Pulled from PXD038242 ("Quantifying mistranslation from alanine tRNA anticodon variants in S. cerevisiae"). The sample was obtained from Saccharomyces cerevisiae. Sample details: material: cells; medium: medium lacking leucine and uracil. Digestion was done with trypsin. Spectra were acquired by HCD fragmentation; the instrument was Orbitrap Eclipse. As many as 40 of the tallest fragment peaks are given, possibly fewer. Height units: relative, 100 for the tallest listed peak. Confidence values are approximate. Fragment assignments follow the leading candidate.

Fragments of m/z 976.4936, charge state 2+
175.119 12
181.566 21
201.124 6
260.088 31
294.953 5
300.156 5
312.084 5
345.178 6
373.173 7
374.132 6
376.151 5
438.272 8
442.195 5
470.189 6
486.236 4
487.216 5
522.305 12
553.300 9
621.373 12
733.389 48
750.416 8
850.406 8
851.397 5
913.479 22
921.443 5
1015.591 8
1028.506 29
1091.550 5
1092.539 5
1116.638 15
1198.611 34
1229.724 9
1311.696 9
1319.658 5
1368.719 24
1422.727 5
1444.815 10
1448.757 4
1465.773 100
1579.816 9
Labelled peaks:
y1	175.12
b3	260.09
a4	345.18
b4	373.17
int(PGLK(+42.01))	438.27
b5-NH3	470.19
b5	487.22
y4	522.31
int(PGLK(+42.01)D)	553.30
y5	621.37
y12++	733.39
y6	750.42
y7	913.48
y8	1028.51
y9	1198.61
y10	1311.70
y11	1368.72
y12-NH3	1448.76
y12	1465.77
y13	1579.82
Call: SGDLNPGLK(+42.01)DYEVSFLR
Chance of being right: 0.99
Mods: acetylation on K9 | Molecular formula: C87H134N22O29 | Precursor mass error: +2.0 ppm | Matched intensity: 74% | Species: Saccharomyces cerevisiae | Precursor neutral mass: 1950.973 Da | Order not fixed by the main ion series: S1-D3, S14-L16